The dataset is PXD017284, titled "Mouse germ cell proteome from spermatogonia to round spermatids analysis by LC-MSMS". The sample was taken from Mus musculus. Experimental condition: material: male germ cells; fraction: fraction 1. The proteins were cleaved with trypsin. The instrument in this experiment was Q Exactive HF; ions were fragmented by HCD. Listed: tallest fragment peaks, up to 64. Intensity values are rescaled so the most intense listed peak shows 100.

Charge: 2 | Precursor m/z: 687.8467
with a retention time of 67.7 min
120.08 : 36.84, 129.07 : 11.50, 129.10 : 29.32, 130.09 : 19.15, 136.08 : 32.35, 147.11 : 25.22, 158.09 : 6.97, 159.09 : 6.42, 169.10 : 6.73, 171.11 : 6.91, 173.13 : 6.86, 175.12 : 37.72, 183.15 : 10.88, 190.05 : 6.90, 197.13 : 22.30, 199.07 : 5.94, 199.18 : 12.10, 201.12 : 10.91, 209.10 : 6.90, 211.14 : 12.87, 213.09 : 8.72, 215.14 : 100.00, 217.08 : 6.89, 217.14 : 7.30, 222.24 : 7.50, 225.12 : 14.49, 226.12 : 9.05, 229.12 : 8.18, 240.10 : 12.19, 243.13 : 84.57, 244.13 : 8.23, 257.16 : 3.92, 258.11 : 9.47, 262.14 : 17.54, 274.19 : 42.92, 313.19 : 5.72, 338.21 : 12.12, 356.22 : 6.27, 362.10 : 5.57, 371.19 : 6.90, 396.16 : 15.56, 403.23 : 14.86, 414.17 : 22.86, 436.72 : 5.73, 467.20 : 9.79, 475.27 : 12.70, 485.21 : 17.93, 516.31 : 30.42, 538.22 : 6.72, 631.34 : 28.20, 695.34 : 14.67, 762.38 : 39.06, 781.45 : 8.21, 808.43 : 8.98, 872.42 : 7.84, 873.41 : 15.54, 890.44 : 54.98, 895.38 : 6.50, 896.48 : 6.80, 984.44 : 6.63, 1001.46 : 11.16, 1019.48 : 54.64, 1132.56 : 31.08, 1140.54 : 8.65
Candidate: ELLEQMDLEVR
Probability: 99%
Molecular formula: C58H99N15O21S
Precursor mass error: -5.2 ppm
Intensity explained: 57%
Bond coverage: 9 of 10
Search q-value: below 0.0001
Residues the ladder does not order: E1-L2
Explained peaks: {"215.14": "a2", "243.13": "b2", "890.44": "y7", "1019.48": "y8", "274.19": "y2", "762.38": "y6", "175.12": "y1", "1132.56": "y9", "516.31": "y4", "631.34": "y5", "873.41": "y7-NH3", "403.23": "y3", "225.12": "b2-H2O", "240.10": "int(EQ-H2O)", "338.21": "b3-H2O", "1001.46": "y8-H2O", "201.12": "int(DL-CO)", "258.11": "int(EQ)", "229.12": "int(DL)", "872.42": "y7-H2O", "158.09": "y1-NH3", "371.19": "int(LEQ)", "356.22": "b3", "436.72": "y7-H2O^2", "257.16": "y2-NH3"}